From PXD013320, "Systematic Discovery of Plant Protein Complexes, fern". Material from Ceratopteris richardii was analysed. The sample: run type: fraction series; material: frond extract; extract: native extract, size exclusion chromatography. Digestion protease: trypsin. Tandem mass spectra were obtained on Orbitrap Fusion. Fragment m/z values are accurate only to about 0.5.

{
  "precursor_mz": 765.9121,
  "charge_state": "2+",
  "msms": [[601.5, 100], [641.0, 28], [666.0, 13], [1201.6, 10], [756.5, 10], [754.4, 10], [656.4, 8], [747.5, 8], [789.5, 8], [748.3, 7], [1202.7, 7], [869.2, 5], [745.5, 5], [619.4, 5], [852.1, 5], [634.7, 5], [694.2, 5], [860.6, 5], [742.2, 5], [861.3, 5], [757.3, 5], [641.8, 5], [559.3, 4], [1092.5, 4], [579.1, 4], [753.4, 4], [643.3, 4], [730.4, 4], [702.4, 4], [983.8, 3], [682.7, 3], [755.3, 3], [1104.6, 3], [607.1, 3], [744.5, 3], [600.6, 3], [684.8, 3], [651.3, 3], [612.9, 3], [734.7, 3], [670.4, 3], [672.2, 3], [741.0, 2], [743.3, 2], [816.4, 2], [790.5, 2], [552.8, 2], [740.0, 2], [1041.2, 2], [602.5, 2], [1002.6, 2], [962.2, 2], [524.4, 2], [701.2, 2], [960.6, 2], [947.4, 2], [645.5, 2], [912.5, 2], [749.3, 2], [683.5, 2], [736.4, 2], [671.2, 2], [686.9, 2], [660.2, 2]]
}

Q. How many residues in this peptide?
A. Length: 15 residues.

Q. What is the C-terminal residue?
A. Lysine, written K.

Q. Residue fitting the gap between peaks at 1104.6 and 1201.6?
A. Spacing 97.0 -> proline (P), residue mass 97.1.

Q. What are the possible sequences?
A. SIEPPFAGLSTNGLK, 99%

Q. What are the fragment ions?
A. [(524.4, "b5"), (601.5, "y12 2+"), (619.4, "y6"), (643.3, "a6"), (666.0, "y13 2+"), (789.5, "y8"), (790.5, "y8 M+1"), (860.6, "y9"), (912.5, "b9"), (1104.6, "y11"), (1201.6, "y12"), (1202.7, "y12 M+1")]

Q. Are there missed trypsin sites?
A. None.

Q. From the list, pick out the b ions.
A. b5 and b9.

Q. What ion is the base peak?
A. The signal at m/z 601.5 is annotated y12 2+: the last 12 residues (PPFAGLSTNGLK), charge 2+.

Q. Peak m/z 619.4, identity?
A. m/z 619.4 is due to y6, that is, the last 6 residues (STNGLK), charge 1+.